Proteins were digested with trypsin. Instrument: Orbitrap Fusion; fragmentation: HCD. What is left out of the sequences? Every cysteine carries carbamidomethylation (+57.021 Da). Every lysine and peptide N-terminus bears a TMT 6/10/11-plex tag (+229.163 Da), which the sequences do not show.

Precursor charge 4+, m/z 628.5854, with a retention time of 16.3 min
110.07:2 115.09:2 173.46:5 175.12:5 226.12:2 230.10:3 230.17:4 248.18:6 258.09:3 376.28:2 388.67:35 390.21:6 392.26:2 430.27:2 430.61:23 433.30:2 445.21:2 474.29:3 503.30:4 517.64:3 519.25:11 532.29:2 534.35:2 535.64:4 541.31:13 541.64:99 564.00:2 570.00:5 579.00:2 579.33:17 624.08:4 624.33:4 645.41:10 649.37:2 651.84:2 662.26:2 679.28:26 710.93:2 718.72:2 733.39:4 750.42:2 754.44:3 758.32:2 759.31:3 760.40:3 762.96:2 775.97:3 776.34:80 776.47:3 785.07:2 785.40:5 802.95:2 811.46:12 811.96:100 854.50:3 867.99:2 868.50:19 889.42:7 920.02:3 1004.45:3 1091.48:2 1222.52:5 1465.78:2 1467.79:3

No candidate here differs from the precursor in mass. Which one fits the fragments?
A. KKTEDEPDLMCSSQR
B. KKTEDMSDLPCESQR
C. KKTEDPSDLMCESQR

B, i.e. KKTEDMSDLPCESQR. Matched b and y ions by option: 6 for A, 22 for B and 8 for C.

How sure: 0.99
Fragment matches:
175.12: y1
390.21: y3
519.25: y4
679.28: y5
776.34: y6
388.67: y6++
889.42: y7
445.21: y7++
1004.45: y8
1091.48: y9
1222.52: y10
392.26: b4+++
645.41: b5++
430.61: b5+++
710.93: b6++
474.29: b6+++
754.44: b7++
503.30: b7+++
811.96: b8++
541.64: b8+++
868.50: b9++
579.33: b9+++
662.26: y5-NH3
758.32: y6-H2O
759.31: y6-NH3
802.95: b8-H2O++
624.08: precursor-H2O++++
624.33: precursor-NH3++++
230.10: PC-CO internal
258.09: PC internal
230.17: cleaved tag